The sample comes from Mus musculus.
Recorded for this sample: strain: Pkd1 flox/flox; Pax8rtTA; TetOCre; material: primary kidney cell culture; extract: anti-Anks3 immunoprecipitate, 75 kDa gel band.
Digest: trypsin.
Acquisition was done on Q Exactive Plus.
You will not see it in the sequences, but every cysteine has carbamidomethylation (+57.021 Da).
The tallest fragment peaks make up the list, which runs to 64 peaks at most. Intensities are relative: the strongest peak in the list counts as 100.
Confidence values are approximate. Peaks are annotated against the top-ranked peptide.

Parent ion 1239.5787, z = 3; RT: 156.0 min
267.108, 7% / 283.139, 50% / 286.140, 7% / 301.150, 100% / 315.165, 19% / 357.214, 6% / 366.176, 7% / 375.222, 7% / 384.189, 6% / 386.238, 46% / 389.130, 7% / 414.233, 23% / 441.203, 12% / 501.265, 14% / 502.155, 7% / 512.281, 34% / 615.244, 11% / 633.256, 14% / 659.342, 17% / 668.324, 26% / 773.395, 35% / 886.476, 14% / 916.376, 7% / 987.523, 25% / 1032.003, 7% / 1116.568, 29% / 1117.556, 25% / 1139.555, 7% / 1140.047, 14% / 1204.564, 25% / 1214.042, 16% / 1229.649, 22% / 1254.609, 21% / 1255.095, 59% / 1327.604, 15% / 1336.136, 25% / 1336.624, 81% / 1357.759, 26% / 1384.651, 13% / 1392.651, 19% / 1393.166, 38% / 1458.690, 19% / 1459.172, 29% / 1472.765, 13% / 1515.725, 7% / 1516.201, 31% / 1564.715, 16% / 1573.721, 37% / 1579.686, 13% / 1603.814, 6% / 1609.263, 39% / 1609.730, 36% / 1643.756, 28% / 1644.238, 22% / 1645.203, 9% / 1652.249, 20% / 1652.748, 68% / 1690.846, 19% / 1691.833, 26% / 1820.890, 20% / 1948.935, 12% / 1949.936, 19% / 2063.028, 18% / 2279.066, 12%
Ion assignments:
mz,ion
375.22,y3
512.28,y4
659.34,y5
773.40,y6
886.48,y7
987.52,y8
1116.57,y9
1229.65,y10
1357.76,y11
1472.77,y12
1603.81,y13
1690.85,y14
1948.94,y16
1139.56,y19^2+
1254.61,y21^2+
1336.14,y22^2+
1392.65,y23^2+
1652.25,y28^2+
301.15,b3
414.23,b4
501.27,b5
357.21,y3-H2O
1327.60,y22-NH3^2+
1564.72,y26-NH3^2+
1643.76,y28-NH3^2+
283.14,b3-H2O
916.38,b9-NH3
386.24,a4
267.11,internal-HE
315.17,internal-SNI
366.18,internal-HEV
389.13,internal-SADD
1140.05,y19^2+ 13C
1652.75,y28^2+ 13C
1949.94,y16 13C
Likeliest peptide: VSNISADDMLYTETDLEESMDKIETINFHEVK (confident)
Modified residues: none | Explained intensity: 55% | Bonds covered: 20 of 31 | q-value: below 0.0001 | Protein: Cleavage and polyadenylation specificity factor subunit 3 (Cpsf3, Q9QXK7) | Neutral mass: 3715.714 Da